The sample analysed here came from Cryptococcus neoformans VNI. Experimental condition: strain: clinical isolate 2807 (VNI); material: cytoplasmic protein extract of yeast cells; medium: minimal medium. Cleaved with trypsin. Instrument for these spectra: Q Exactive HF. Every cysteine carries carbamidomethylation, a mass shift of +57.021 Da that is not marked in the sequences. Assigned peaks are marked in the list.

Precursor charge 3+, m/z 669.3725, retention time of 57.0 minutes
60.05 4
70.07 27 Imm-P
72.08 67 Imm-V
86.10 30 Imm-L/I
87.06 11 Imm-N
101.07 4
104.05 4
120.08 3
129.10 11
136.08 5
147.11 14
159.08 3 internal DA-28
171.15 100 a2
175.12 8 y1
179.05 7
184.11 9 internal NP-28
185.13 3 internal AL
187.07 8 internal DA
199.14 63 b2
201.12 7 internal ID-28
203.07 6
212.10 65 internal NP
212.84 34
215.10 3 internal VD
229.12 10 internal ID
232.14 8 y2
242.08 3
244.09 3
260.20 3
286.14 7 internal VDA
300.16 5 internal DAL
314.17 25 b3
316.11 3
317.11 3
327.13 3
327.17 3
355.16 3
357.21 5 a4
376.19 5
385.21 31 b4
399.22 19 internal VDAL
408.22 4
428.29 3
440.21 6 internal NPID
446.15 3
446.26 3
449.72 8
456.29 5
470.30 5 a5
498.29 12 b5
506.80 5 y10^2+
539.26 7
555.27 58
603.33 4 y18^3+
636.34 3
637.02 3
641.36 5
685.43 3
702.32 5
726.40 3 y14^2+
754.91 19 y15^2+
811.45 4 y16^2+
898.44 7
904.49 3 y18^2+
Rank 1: VVDALGNPIDGKGPIKAEGR, high, 90%
Modified residues: none
Formula: C87H148N26O28
Precursor error: +0.0 ppm
Explained intensity: 71%
Protein's organism: Cryptococcus neoformans
Measured neutral mass: 2005.096 Da
Order taken from the database: N7-D10, G11-E18